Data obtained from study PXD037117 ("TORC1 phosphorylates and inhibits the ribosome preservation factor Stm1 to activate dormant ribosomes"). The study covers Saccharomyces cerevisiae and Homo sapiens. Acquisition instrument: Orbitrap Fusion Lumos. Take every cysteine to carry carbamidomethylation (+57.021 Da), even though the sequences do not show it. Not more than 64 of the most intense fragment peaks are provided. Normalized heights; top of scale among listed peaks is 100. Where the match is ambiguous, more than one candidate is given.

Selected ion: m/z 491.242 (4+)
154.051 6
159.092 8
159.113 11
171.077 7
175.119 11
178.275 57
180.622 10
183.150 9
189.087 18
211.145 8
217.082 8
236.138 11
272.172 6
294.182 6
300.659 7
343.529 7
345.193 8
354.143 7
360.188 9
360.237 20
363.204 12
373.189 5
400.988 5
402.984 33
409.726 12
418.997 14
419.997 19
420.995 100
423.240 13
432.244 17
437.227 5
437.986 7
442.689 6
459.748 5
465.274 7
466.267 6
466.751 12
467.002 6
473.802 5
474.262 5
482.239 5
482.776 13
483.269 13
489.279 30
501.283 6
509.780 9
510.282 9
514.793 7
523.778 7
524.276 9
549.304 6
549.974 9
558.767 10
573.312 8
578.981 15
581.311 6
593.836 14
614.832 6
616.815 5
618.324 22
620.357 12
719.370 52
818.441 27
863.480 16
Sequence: SEHKVWS[+79.9663]PLVTEEGKR [0.99]
Explained intensity: 40%
Bonds covered: 12 of 15
Precursor neutral mass: 1960.939 Da
Annotated peaks:
  159.09 Imm-W
  175.12 y1
  180.62 y3++
  189.09 a2
  217.08 b2
  236.14 y4-H2O++
  300.66 y5-H2O++
  343.53 y9+++
  354.14 b3
  360.19 y6++
  360.24 y3
  409.73 y7++
  437.23 y14++++
  466.27 y8++
  466.75 p-H3PO4++++
  467.00 p-H3PO4++++ isotope
  482.24 b4
  489.28 y4
  514.79 y9++
  523.78 b9-H3PO4++
  524.28 b9-H3PO4++ isotope
  549.30 y10-H3PO4++
  573.31 b10-H3PO4++
  581.31 b5
  618.32 y5
  719.37 y6
  818.44 y7